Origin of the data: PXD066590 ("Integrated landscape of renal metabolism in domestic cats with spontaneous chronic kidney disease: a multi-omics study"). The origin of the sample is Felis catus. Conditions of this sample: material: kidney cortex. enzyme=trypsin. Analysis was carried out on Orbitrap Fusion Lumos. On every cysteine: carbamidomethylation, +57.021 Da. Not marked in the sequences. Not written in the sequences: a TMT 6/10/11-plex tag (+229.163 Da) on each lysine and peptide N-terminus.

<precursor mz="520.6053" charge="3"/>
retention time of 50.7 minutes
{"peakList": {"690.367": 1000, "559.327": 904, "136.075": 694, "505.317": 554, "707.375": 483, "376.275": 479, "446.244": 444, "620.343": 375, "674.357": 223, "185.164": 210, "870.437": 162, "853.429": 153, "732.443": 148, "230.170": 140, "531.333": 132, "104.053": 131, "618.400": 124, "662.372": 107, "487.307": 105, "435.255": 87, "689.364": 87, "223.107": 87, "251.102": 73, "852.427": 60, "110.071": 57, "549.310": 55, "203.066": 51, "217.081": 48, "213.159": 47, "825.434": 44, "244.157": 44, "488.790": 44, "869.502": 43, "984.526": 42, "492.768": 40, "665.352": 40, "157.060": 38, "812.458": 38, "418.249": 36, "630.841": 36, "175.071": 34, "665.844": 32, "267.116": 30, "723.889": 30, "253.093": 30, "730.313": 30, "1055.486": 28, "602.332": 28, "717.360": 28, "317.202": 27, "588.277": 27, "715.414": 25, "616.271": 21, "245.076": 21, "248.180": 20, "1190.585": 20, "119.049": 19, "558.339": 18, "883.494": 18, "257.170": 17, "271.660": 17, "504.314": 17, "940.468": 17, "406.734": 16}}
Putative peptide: SEIMYSDEK, confident
Modifications: only the fixed ones
Formula: C62[13C]8H112N12[15N]2O23S
Error: -0.9 ppm
Explained intensity: 80%
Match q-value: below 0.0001
Order not shown by the fragments: none
Labelled peaks: 104.053 imm(M) | 136.075 imm(Y) | 175.071 int(SD-CO) | 203.066 int(SD) | 217.081 int(DE-CO) | 223.107 int(YS-CO) | 230.170 intact tag | 244.157 y2-H2O²⁺ | 245.076 int(DE) | 251.102 int(YS) | 317.202 b1 | 376.275 y1 | 418.249 a2 | 446.244 b2 | 487.307 y2-H2O | 505.317 y2 | 531.333 a3 | 559.327 b3 | 602.332 y3-H2O | 620.343 y3 | 662.372 a4 | 689.364 y4-H2O | 690.367 b4 | 707.375 y4 | 825.434 a5 | 852.427 y5-H2O | 853.429 b5 | 870.437 y5 | 940.468 b6 | 1055.486 b7